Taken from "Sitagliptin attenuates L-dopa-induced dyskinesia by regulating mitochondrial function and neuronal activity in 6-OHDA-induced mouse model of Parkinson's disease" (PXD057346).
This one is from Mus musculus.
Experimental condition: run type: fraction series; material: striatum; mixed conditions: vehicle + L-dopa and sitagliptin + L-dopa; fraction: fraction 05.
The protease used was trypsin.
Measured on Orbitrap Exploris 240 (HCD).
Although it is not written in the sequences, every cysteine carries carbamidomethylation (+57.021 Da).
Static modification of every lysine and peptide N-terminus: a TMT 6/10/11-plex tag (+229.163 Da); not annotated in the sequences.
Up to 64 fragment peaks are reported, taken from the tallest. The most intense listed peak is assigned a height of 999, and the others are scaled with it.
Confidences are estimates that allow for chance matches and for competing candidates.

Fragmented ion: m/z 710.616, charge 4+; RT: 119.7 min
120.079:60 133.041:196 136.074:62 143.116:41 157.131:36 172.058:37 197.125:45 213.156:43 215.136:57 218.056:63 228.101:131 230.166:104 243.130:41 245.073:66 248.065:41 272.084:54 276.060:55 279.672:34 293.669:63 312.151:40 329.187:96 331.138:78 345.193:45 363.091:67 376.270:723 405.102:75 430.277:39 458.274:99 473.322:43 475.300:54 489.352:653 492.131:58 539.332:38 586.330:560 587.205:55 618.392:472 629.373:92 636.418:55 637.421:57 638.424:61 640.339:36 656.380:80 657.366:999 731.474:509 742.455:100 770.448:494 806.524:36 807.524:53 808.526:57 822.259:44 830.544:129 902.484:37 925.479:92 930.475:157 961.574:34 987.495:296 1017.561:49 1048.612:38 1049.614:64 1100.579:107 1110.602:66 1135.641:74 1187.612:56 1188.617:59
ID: DLQAICGLSCDELSSMVLELK - strong, 90%
PTMs: only the fixed ones; Elemental formula: C115[13C]8H209N27[15N]2O40S3; Theoretical neutral mass: 2838.4583 Da; Explained intensity: 81%; Cleavages seen: 17 of 20; Protein match: Thrombospondin-1 (Thbs1, P35441); Observed mass: 2838.435 Da; Order not shown by the fragments: C10-L13
Fragment annotation:
120.079 60 ?
133.041 196 Imm-C(cam)
136.074 62 ?
143.116 41 ?
157.131 36 ?
172.058 37 ?
197.125 45 ?
213.156 43 internal-VL
215.136 57 internal-EL-CO
218.056 63 internal-CG
228.101 131 ?
230.166 104 whole tag
243.130 41 internal-EL
245.073 66 internal-DE
248.065 41 internal-SC
272.084 54 ?
276.060 55 internal-CD
279.672 34 ?
293.669 63 ?
312.151 40 ?
329.187 96 ?
331.138 78 internal-ICG
345.193 45 b1
363.091 67 internal-SCD
376.270 723 y1
405.102 75 internal-CDE
430.277 39 a2
458.274 99 b2
473.322 43 ?
475.300 54 ?
489.352 653 y2
492.131 58 internal-SCDE
539.332 38 ?
586.330 560 b3
587.205 55 ?
618.392 472 y3
629.373 92 a4
636.418 55 ?
637.421 57 ?
638.424 61 ?
640.339 36 b4-NH3
656.380 80 ?
657.366 999 b4
731.474 509 y4
742.455 100 a5
770.448 494 b5
806.524 36 ?
807.524 53 ?
808.526 57 ?
822.259 44 ?
830.544 129 y5
902.484 37 a6
925.479 92 ?
930.475 157 b6
961.574 34 y6
987.495 296 b7
1017.561 49 ?
1048.612 38 y7
1049.614 64 ?
1100.579 107 b8
1110.602 66 ?
1135.641 74 y8
1187.612 56 b9
1188.617 59 b9 isotope